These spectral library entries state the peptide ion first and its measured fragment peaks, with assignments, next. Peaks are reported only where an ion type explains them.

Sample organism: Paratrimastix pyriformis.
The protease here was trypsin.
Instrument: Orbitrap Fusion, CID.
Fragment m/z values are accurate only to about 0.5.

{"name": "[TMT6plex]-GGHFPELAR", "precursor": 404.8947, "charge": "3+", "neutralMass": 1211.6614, "m_z": [120.14, 175.20, 241.26, 293.25, 314.78, 344.22, 359.20, 363.08, 366.81, 398.92, 427.85, 453.19, 463.28, 481.25, 482.32, 488.20, 489.31, 519.77, 585.30, 586.38, 628.40, 732.33], "y": [236, 34, 305, 803, 530, 33, 102, 32, 383, 174, 42, 31, 30, 962, 88, 88, 19, 30, 999, 159, 379, 32], "assignment": ["Imm-F", "y1", "b3++", "y5++", "b4++", "b2", "y3", "b5++", "y6++", "precursor-H2O+++", "b6++", "a3", "b3-H2O", "b3", "b3 isotope", "y4", "y4 isotope", "b8++", "y5", "y5 isotope", "b4", "y6"]}
P(correct): 99%